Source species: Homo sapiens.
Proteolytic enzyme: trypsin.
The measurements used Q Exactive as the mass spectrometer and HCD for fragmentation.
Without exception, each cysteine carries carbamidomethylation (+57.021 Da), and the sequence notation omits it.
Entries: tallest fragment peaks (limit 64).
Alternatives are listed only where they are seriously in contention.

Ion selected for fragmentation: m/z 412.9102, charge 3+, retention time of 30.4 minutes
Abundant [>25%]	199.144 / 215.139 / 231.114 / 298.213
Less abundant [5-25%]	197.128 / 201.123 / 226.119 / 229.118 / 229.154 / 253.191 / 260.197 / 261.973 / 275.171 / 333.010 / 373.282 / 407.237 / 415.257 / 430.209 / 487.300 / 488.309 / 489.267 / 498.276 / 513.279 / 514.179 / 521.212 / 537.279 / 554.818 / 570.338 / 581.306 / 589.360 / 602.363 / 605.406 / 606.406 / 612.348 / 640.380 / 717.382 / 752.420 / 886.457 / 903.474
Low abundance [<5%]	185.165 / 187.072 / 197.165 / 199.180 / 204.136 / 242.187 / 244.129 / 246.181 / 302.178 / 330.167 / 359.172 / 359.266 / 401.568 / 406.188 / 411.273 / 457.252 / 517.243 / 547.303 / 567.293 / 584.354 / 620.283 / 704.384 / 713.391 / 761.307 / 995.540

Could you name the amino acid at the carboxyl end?
Lysine, symbol K.

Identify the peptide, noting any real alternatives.
KIDKYTEVLK (99%)

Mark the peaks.
b2 = 242.187; y2 = 260.197; y3 = 359.266; parent-NH3 3+ = 407.237; y4 = 488.309; b8 2+ = 489.267; y8 2+ = 498.276; y9 2+ = 554.818; y5 = 589.360; y6 = 752.420; y8 = 995.540